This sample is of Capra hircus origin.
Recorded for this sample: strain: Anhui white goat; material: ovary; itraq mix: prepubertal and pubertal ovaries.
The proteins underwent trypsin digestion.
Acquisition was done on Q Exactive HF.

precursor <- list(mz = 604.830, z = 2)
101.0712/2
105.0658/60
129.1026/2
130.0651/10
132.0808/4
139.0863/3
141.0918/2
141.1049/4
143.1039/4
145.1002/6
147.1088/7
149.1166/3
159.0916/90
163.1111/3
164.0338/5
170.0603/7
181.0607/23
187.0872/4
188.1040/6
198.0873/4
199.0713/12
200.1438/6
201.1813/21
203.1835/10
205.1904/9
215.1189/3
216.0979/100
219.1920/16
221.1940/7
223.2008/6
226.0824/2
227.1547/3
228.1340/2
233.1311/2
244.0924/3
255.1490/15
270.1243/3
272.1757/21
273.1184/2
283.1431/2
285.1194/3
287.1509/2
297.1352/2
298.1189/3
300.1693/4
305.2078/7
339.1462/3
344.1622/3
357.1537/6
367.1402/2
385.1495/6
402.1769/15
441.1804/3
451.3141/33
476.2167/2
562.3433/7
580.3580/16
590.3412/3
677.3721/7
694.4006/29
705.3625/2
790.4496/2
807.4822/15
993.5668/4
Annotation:
ion	m/z
y1 +K[+304.2054]	451.3141
y2 +E	580.3580
y3 +N	694.4006
y4 +L	807.4822
y5 +W	993.5668
b2 +SQ	216.0979
b3 +W	402.1769
y2-H2O	562.3433
y3-NH3	677.3721
y4-NH3	790.4496
b2-H2O	198.0873
b2-NH3	199.0713
b3-NH3	385.1495
a2	188.1040
int NE-H2O	226.0824
int LN	228.1340
int NE	244.0924
int WL-CO	272.1757
int WL	300.1693
immonium Q	101.0712
immonium W	159.0916
Top candidate: SQWLNEK[+304.2054]
Reliability: near certain
Mods: an iTRAQ 8-plex tag on K7; Formula: C47[13C]7H85N14[15N]O16; Calculated mass: 1207.6504 Da; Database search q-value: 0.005; Residues whose order the peaks leave open: S1-Q2